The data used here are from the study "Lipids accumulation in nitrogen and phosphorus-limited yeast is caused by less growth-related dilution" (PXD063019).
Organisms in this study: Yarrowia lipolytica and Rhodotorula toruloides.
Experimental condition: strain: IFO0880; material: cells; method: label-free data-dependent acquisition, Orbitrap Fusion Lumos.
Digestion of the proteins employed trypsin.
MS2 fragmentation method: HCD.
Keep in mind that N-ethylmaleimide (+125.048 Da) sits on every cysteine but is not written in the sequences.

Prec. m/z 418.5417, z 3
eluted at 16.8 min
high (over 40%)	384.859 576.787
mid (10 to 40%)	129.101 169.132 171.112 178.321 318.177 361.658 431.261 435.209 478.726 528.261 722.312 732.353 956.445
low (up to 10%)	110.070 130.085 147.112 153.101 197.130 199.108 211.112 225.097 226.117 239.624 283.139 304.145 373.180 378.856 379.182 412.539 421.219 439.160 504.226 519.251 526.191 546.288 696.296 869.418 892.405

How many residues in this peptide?
The peptide is 12 residues long.

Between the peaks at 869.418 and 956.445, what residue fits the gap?
The peaks are 87.027 apart, matching serine (S) with residue mass 87.032.

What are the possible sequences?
{"TPVSHGEDLGNK": 0.99}

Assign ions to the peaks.
  147.11 y1
  318.18 y3
  431.26 y4
  546.29 y5
  732.35 y7
  869.42 y8
  435.21 y8++
  956.45 y9
  478.73 y9++
  528.26 y10++
  576.79 y11++
  384.86 y11+++
  199.11 b2
  129.10 y1-H2O
  130.09 y1-NH3
  519.25 y10-H2O++
  171.11 a2
  412.54 p-H2O+++
  169.13 int. PV-CO
  197.13 int. PV
  225.10 int. SH
  421.22 int. PVSH
  439.16 int. HGED
  110.07 immonium H